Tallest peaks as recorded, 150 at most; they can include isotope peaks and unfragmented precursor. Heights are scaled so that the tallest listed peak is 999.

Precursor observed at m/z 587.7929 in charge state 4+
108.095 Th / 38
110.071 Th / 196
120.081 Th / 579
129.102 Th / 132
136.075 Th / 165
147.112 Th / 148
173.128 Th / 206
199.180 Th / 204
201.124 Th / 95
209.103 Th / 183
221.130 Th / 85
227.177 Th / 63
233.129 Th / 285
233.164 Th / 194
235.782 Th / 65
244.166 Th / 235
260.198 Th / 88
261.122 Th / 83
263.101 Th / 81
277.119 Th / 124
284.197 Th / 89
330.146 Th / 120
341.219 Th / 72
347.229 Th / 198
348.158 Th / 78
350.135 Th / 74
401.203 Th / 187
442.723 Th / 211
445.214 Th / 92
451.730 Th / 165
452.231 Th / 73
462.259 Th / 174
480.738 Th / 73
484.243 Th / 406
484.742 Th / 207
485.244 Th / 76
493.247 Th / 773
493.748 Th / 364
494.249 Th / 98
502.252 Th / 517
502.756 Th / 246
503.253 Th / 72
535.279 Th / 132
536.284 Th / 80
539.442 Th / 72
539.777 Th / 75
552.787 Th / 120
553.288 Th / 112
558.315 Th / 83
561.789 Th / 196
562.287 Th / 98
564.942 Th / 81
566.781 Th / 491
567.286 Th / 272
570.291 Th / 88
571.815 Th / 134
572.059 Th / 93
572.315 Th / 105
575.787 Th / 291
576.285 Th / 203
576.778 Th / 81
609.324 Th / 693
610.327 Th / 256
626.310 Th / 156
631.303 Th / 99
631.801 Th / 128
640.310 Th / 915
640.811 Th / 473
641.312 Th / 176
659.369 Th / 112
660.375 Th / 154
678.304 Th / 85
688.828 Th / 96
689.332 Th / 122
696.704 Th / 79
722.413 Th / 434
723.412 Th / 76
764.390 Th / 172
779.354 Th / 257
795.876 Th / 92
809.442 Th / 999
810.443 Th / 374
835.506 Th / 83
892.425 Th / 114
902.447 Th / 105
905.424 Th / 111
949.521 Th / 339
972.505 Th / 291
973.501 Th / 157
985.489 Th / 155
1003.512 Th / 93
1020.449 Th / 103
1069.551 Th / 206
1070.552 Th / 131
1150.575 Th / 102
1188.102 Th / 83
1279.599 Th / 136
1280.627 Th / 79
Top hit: HAVLHDQTTFEPYSIFDSLK
Estimated confidence: confident, 99%
Modifications: none | Elemental formula: C108H158N26O33 | Monoisotopic mass: 2347.1485 Da | Precursor error: -2.5 ppm | Intensity explained: 72% | Bonds covered: 15 of 19 | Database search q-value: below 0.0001 | Measured neutral mass: 2347.142 Da | Residues whose order the peaks leave open: H1-A2, V3-H5, D6-Q7
Fragment matches:
imm. H	110.07
imm. F	120.08
y1-H2O+	129.10
imm. Y	136.08
y1+	147.11
internal-SI-CO	173.13
internal-SI	201.12
b2+	209.10
internal-PY-CO	233.13
y2+	260.20
internal-PY	261.12
internal-FD	263.10
internal-FE	277.12
internal-AVL	284.20
internal-PYS-H2O	330.15
y3+	347.23
internal-PYS	348.16
internal-FDS	350.14
b7++	401.20
b8-H2O++	442.72
b8++	451.73
b8++ M+1	452.23
y4+	462.26
b9-H2O++	493.25
b9-H2O++ M+1	493.75
b9-H2O++ M+2	494.25
b9++	502.25
b9++ M+1	502.76
b9++ M+2	503.25
y9++	535.28
b5+	558.32
b10-H2O++	566.78
b10-H2O++ M+1	567.29
b10++	575.79
b10++ M+1	576.29
y5+	609.32
y5+ M+1	610.33
b11-H2O++	631.30
b11-NH3++	631.80
b11++	640.31
b11++ M+1	640.81
b11++ M+2	641.31
b12++	688.83
b12++ M+1	689.33
y6+	722.41
y6+ M+1	723.41
y7+	809.44
y7+ M+1	810.44
b8+	902.45
y8+	972.51
y8+ M+1	973.50
b9-H2O+	985.49
b9+	1003.51
y9+	1069.55
y9+ M+1	1070.55
b10+	1150.58
b11+	1279.60

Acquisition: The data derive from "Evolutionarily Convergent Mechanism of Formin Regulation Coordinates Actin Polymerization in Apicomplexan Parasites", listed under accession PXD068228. Species: Toxoplasma gondii ME49. Conditions of this sample: strain: ME49; extract: in-gel tryptic digest. Digestion: trypsin. The mass spectrometer was Orbitrap Eclipse.